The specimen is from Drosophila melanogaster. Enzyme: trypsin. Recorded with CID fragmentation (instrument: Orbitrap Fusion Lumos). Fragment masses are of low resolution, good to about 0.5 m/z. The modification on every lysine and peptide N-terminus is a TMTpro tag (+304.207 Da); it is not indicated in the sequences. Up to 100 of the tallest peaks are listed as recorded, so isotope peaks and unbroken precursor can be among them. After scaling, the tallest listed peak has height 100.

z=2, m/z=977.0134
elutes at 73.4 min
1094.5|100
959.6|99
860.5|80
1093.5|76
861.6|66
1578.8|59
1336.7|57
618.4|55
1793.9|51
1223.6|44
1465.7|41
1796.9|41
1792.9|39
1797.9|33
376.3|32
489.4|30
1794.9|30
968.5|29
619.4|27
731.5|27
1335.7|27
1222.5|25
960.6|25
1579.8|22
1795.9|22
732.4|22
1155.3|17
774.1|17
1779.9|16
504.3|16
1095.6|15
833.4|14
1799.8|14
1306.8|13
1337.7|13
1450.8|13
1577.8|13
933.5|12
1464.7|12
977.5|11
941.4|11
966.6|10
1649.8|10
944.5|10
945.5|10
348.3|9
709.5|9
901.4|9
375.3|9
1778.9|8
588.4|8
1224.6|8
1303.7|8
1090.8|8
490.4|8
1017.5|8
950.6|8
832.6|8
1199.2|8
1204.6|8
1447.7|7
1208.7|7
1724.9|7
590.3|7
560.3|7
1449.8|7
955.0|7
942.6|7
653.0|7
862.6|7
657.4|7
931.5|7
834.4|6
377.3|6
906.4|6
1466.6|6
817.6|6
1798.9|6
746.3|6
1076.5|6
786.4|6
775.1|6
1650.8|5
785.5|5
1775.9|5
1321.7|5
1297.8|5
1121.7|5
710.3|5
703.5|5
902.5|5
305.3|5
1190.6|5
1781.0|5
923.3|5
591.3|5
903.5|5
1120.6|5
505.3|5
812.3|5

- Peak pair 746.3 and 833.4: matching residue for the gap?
  They sit 87.1 apart, and that matches serine (S) (residue mass 87.0).

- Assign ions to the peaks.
  348.3 (a1), 375.3 (y3), 376.3 (b1), 377.3 (b1 13C), 489.4 (b2), 490.4 (b2 13C), 504.3 (y4), 505.3 (y4 13C), 590.3 (a3), 618.4 (b3), 619.4 (b3 13C), 703.5 (a4), 731.5 (b4), 746.3 (y6), 832.6 (a5), 833.4 (y7), 834.4 (y7 13C), 860.5 (b5), 1076.5 (y9-NH3), 1093.5 (y9), 1120.6 (b7), 1190.6 (b8-NH3), 1204.6 (y10-H2O), 1222.5 (y10), 1335.7 (y11), 1447.7 (y12-NH3), 1449.8 (b10), 1464.7 (y12), 1577.8 (y13), 1578.8 (b11), 1579.8 (b11 13C), 1649.8 (b12), 1650.8 (b12 13C), 1778.9 (b13)

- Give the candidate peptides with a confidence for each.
  ALEIEPYSIEEAER [high]

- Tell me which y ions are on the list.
  y3, y4, y6, y7, y9, y10, y11, y12 and y13.

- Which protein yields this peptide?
  Zinc finger protein 593 homolog (CG3224, Q9W3Y0), residues 89 to 102.